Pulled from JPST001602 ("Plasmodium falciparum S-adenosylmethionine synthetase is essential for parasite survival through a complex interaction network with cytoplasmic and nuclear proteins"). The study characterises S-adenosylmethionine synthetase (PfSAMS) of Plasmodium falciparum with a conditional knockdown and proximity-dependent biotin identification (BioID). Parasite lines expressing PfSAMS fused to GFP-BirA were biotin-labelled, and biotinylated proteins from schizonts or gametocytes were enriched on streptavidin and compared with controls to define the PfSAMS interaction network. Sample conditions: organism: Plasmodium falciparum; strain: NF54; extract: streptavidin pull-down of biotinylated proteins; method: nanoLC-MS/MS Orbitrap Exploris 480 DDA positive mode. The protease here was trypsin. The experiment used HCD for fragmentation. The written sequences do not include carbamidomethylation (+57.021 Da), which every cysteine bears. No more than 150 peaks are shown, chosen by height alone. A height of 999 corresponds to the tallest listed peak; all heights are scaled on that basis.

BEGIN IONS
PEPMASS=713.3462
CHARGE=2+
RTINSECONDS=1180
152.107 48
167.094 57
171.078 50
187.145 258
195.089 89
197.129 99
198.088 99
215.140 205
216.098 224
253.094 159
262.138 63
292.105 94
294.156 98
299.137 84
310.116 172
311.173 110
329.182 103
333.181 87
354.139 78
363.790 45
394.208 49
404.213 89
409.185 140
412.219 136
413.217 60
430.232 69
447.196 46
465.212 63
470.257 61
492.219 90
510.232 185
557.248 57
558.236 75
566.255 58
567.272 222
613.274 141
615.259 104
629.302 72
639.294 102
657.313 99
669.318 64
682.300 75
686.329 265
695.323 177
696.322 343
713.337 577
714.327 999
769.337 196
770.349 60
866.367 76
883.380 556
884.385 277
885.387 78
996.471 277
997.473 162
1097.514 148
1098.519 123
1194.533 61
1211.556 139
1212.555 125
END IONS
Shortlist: {"LTNTINSDYAADK": 0.99}
Molecular formula: C60H96N16O24; Error: -0.3 ppm; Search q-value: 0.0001; Neutral mass: 1424.678 Da
Fragment ions:
* 187.145 = a(2)
* 197.129 = b(2)-H2O
* 198.088 = int. TN-H2O
* 215.140 = b(2)
* 216.098 = int. TN
* 262.138 = y(2)
* 311.173 = b(3)-H2O
* 329.182 = b(3)
* 333.181 = y(3)
* 404.213 = y(4)
* 412.219 = b(4)-H2O
* 430.232 = b(4)
* 567.272 = y(5)
* 682.300 = y(6)
* 769.337 = y(7)
* 866.367 = y(8)-NH3
* 883.380 = y(8)
* 884.385 = y(8) 13C
* 885.387 = y(8) 13C2
* 996.471 = y(9)
* 997.473 = y(9) 13C
* 1097.514 = y(10)
* 1098.519 = y(10) 13C
* 1194.533 = y(11)-NH3
* 1211.556 = y(11)
* 1212.555 = y(11) 13C